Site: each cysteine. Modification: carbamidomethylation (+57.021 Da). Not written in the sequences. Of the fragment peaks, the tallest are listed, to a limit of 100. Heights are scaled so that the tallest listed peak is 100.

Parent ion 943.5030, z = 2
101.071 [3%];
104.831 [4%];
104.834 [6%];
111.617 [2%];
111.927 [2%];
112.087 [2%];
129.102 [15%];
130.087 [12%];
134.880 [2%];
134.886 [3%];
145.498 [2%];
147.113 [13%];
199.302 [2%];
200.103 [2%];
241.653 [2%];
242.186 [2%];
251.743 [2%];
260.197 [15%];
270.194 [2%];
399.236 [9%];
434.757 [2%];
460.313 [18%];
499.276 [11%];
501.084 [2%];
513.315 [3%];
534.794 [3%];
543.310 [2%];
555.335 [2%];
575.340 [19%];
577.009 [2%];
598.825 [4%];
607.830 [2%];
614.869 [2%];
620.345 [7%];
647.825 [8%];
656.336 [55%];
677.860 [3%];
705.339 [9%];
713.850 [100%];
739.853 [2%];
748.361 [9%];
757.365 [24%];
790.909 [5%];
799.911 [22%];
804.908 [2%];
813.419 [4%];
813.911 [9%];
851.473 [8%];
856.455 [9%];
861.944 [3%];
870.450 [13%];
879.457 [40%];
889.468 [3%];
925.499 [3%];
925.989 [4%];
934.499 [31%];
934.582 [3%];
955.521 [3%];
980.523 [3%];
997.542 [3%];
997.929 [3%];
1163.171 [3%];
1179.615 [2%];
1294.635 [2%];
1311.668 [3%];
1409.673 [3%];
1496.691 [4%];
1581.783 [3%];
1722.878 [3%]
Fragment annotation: y(1) (147.11), y(2) (260.20), y(4) (460.31), y(5) (575.34), y(8) (889.47), b(2) (270.19), b(3) (399.24), b(4) (555.34), b(8) (997.54), b(8)²⁺ (499.28), b(9)²⁺ (534.79), b(10)²⁺ (598.83), b(11) (1311.67), b(11)²⁺ (656.34), b(12)²⁺ (713.85), b(13)²⁺ (757.37), b(14)²⁺ (813.91), b(15)²⁺ (870.45), y(1)-H2O (129.10), y(1)-NH3 (130.09), y(2)-H2O (242.19), y(14)-H2O²⁺ (799.91), y(15)-H2O²⁺ (856.46), b(7)-NH3 (851.47), b(8)-NH3 (980.52), b(10)-NH3 (1179.62), b(11)-NH3 (1294.64), b(11)-NH3²⁺ (647.83), b(12)-NH3 (1409.67), b(12)-NH3²⁺ (705.34), b(13)-NH3 (1496.69), b(13)-H2O²⁺ (748.36), b(14)-H2O²⁺ (804.91), b(15)-NH3 (1722.88), b(15)-NH3²⁺ (861.94), precursor-H2O²⁺ (934.50), int. AQ (200.10), immonium Q (101.07), immonium R-NH3 (112.09)
Possible sequences: {"RIERELAEAQDDSILK": "99%"}
Modified residues: none
Elemental formula: C79H136N24O29
Explained intensity: 79%
Backbone bonds with an ion: 11 of 15
Taxon: Mus musculus
Precursor neutral mass: 1884.991 Da
Order taken from the database: R1-I2, E5-E8

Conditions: This one is from Mus musculus. Sample details: treatment: germ-free. The digesting enzyme was trypsin. Fragmentation used: HCD.